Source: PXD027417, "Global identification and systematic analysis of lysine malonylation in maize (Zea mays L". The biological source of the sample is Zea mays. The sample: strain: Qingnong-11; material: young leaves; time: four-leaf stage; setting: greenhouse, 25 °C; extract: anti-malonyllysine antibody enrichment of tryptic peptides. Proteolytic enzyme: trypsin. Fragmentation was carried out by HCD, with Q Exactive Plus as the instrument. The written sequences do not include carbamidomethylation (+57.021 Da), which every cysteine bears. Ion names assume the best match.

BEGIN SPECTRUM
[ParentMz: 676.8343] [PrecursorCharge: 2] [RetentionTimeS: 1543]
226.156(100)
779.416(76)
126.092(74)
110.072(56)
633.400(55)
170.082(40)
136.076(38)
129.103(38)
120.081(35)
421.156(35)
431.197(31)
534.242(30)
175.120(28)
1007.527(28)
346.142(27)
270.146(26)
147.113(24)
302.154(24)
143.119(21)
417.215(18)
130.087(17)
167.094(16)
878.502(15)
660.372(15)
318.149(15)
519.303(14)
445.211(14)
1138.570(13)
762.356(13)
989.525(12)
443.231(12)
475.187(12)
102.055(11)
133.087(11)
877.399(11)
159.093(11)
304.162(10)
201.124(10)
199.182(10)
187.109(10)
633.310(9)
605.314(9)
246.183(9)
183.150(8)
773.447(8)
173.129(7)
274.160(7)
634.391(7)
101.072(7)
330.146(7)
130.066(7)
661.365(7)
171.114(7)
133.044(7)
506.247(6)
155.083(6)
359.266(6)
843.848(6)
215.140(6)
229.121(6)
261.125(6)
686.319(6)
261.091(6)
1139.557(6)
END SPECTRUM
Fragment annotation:
m/z 147.113: y1
m/z 246.183: y2
m/z 359.266: y3
m/z 519.303: y4
m/z 779.416: y6
m/z 1007.527: y8
m/z 1138.570: y9
m/z 346.142: b2
m/z 475.187: b3
m/z 129.103: y1-H2O
m/z 130.087: y1-NH3
m/z 989.525: y8-H2O
m/z 187.109: a1
m/z 318.149: a2
m/z 421.156: PYC internal
m/z 534.242: PYCI internal
m/z 633.310: PYCIV internal
m/z 102.055: imm. E
m/z 133.044: imm. C(cam)
m/z 136.076: imm. Y
m/z 1139.557: y9 M+1
Best match: K[Malonyl]MEVPYCIVK
Posterior probability: 99%
Competing matches: none
Calculated mass: 1351.6516 Da
Mass error: +1.8 ppm
Intensity explained: 36%
Backbone bonds with an ion: 8 of 9
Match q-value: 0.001
Residues the ladder does not order: P5-Y6